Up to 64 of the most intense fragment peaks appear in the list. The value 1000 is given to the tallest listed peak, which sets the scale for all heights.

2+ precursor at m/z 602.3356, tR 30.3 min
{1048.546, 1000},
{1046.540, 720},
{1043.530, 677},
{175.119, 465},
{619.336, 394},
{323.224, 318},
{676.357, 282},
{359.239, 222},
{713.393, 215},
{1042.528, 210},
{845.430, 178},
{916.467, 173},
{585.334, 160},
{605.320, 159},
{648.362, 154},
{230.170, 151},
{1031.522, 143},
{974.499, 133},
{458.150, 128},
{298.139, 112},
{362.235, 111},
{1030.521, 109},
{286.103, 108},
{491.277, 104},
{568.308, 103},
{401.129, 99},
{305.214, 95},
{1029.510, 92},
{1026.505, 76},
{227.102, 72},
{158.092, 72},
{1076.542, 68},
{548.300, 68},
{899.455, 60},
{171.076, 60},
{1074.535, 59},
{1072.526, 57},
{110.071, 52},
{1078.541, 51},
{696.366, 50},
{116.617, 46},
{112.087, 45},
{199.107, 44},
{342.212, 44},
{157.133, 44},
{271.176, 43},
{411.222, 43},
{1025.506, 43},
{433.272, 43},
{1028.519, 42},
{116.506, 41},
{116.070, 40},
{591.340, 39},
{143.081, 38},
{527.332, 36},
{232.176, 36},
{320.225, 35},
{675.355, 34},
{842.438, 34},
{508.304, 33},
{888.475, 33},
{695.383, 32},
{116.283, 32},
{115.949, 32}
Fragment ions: 112.09 = R-NH3 immonium | 158.09 = y(1)-NH3 | 175.12 = y(1) | 271.18 = y(2)-NH3 | 298.14 = int. PEA | 305.21 = whole tag | 342.21 = y(3)-NH3 | 359.24 = y(3) | 362.24 = b(1) | 411.22 = int. PEAI | 491.28 = b(2) | 568.31 = y(5)-NH3 | 585.33 = y(5) | 591.34 = a(3) | 619.34 = b(3) | 695.38 = y(6)-H2O | 696.37 = y(6)-NH3 | 713.39 = y(6) | 842.44 = y(7) | 845.43 = b(5) | 888.48 = a(6) | 916.47 = b(6)
Proposed peptide: (tmtpro)-GQ(deam)QPEAIR - 0.99
Modified residues: a TMTpro tag on the N-terminus and deamidation on Q2
Molecular formula: C45[13C]7H87N13[15N]2O17
Theoretical neutral mass: 1202.6580 Da
Matched intensity: 33%
Bonds covered: 6 of 7
Source protein: EH domain-containing protein 2 (EHD2, Q9NZN4)
Residues whose order the peaks leave open: P4-E5

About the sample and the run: The sample originates from Homo sapiens. Peptides were generated by digestion with trypsin. Precursors were fragmented using HCD; instrument: Orbitrap Exploris 480.